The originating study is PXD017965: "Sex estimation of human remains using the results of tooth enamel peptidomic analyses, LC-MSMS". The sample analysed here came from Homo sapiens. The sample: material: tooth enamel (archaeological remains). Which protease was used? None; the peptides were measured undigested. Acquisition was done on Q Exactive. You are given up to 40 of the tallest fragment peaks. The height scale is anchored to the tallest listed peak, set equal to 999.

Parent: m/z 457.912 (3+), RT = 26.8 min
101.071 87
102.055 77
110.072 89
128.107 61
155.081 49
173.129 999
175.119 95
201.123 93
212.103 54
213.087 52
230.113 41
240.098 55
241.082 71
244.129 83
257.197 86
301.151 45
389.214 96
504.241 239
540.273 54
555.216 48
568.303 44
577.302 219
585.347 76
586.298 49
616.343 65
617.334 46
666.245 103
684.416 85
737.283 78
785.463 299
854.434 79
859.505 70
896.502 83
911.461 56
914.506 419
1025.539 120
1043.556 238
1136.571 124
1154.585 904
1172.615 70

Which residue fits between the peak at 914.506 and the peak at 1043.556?
Subtraction gives 129.050, which matches the residue mass of glutamate (E) (129.043).

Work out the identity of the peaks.
244.129 y3 +PAG
301.151 y4 +G
585.347 y6 +RK
684.416 y7 +V
785.463 y8 +T
914.506 y9 +E
1043.556 y10 +E
201.123 b2 +SL
896.502 y9-18
1025.539 y10-18
1154.585 y11-17
577.302 y11-18^2
173.129 a2
155.081 int GP
101.071 immonium Q
102.055 immonium E

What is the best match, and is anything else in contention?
{"SLQEETVRKGPAG": "firm, 99%"}